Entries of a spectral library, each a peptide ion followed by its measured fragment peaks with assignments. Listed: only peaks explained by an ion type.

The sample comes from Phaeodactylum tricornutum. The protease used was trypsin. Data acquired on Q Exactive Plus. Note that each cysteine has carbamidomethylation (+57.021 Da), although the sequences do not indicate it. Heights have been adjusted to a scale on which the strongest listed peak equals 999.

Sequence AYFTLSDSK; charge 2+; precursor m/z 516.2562
136.08 : 999 imm(Y); 207.11 : 889 a(2); 86.10 : 567 imm(L/I); 120.08 : 447 imm(F);
234.14 : 311 y(2); 129.10 : 270 y(1)-H2O; 235.11 : 211 b(2); 797.40 : 206 y(7);
650.33 : 192 y(6); 436.20 : 184 y(4); 84.08 : 179 imm(K-NH3); 549.29 : 149 y(5);
147.11 : 92 y(1); 349.17 : 84 y(3); 221.13 : 76 int(FT-CO); 249.12 : 66 int(FT);
187.14 : 62 int(TL-CO); 74.06 : 57 imm(T); 130.09 : 56 y(1)-NH3; 779.39 : 50 y(7)-H2O;
215.14 : 49 int(TL); 231.11 : 49 int(FT-H2O); 173.13 : 47 int(LS-CO); 216.13 : 45 y(2)-H2O;
201.12 : 41 int(LS); 418.19 : 38 y(4)-H2O; 354.18 : 32 a(3)
Confidence: confident, 99%

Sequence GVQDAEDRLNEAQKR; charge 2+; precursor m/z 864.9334
175.12 : 999 y(1); 665.34 : 961 y(11)²⁺; 507.79 : 921 y(8)²⁺; 856.42 : 859 p-NH3²⁺;
1554.75 : 466 b(14); 502.31 : 288 y(4); 565.31 : 279 y(9)²⁺; 129.10 : 235 a(2);
855.93 : 216 p-H2O²⁺; 1227.56 : 169 b(11); 858.47 : 127 y(7); 997.55 : 64 y(8)-NH3;
244.09 : 62 int(QD); 656.83 : 52 y(11)-NH3²⁺; 1298.58 : 50 b(12); 745.40 : 44 y(6);
200.10 : 38 int(AQ); 1426.65 : 37 b(13); 715.29 : 34 b(7); 840.47 : 34 y(7)-H2O
Confidence: confident, 99%

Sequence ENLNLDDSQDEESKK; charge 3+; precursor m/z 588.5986
129.10 : 999 y(1)-H2O; 147.11 : 374 y(1); 226.08 : 350 b(2)-H2O; 244.09 : 330 b(2);
735.35 : 314 y(6); 1180.49 : 305 y(10); 130.09 : 256 y(1)-NH3; 950.44 : 245 y(8);
1065.46 : 216 y(9); 475.72 : 213 y(8)²⁺; 590.75 : 121 y(10)²⁺; 362.24 : 112 y(3);
704.31 : 111 y(12)²⁺; 491.28 : 106 y(4); 620.32 : 97 y(5); 533.23 : 90 y(9)²⁺;
647.29 : 88 y(11)²⁺; 846.38 : 80 y(7)-NH3; 1407.61 : 79 y(12); 339.16 : 74 b(3)-H2O;
695.80 : 72 y(12)-NH3²⁺; 275.21 : 65 y(2)
Confidence: probable, 90%

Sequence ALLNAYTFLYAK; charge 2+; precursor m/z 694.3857
157.13 : 999 a(2); 185.13 : 858 b(2); 136.08 : 374 imm(Y); 120.08 : 361 imm(F);
381.21 : 360 y(3); 129.10 : 283 y(1)-H2O; 228.13 : 270 int(LN); 905.47 : 231 y(7);
218.15 : 218 y(2); 742.41 : 217 y(6); 147.11 : 217 y(1); 1090.55 : 188 y(9);
976.51 : 166 y(8); 199.18 : 150 int(LL-CO); 494.30 : 144 y(4); 299.17 : 139 int(LNA);
641.36 : 136 y(5); 394.17 : 97 int(YTF-H2O); 200.14 : 96 y(2)-H2O; 186.09 : 92 int(NA);
130.09 : 89 y(1)-NH3; 201.12 : 88 y(2)-NH3; 298.21 : 86 b(3); 227.17 : 82 int(LL);
158.09 : 81 int(NA-CO); 525.27 : 79 int(YTFL); 249.12 : 78 int(TF); 349.15 : 73 int(NAY);
362.21 : 71 int(TFL); 1203.64 : 69 y(10); 235.11 : 62 int(AY); 261.16 : 58 int(FL);
483.29 : 53 b(5); 1073.53 : 51 y(9)-NH3; 412.19 : 49 int(YTF); 341.22 : 46 int(LLN)
Confidence: confident, 99%